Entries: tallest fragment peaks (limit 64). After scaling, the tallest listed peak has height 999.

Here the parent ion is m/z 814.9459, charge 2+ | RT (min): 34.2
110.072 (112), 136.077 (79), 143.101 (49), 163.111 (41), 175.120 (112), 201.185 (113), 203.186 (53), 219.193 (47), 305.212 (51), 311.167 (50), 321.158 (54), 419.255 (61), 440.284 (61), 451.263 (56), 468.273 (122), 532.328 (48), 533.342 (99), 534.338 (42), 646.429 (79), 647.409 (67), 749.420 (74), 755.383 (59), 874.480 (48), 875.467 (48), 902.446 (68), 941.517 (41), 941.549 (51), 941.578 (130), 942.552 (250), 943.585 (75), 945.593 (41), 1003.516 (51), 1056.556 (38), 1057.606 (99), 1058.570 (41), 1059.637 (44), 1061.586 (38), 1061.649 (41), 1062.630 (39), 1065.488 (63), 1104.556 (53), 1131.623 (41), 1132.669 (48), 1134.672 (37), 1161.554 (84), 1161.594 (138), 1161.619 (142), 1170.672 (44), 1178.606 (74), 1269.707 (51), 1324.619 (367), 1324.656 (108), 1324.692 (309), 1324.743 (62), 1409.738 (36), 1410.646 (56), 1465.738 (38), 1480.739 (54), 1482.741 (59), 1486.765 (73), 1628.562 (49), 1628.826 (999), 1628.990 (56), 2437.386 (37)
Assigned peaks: 175.120 [y1], 451.263 [y3], 874.480 [y6], 1003.516 [y7], 1104.556 [y8], 1161.594 [y9], 468.273 [b1], 755.383 [b4], 902.446 [b5], 1178.606 [b7], 321.158 [y2-NH3], 440.284 [a1], 136.077 [immonium Y], 305.212 [cleaved tag]
Possible sequences: {"[+304.2054]-YGTEFYILYR": "almost certain"}
Formula: C72[13C]7H113N16[15N]O20
Calculated mass: 1627.8553 Da
Mass error: +13.5 ppm
Matched intensity: 18%
Cleavages seen: 7 of 9
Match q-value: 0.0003
Precursor neutral mass: 1627.877 Da
Order taken from the database: Y6-I7, L8-Y9

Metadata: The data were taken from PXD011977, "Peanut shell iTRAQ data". The sample is from Arachis hypogaea. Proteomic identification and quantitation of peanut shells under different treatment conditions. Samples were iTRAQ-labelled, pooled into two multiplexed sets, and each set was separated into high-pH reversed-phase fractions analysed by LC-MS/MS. iTRAQ-labelled peptides pooled, fractionated by high-pH (pH 9.8) reversed-phase HPLC on a Prominence system, fractions analysed on a TripleTOF 5600. Sample details: run type: fraction series; material: shell; extract: high-pH reversed-phase peptide fraction; itraq channels: mixed treatment conditions. Proteins were cut into peptides with trypsin. The instrument in this experiment was TripleTOF 5600.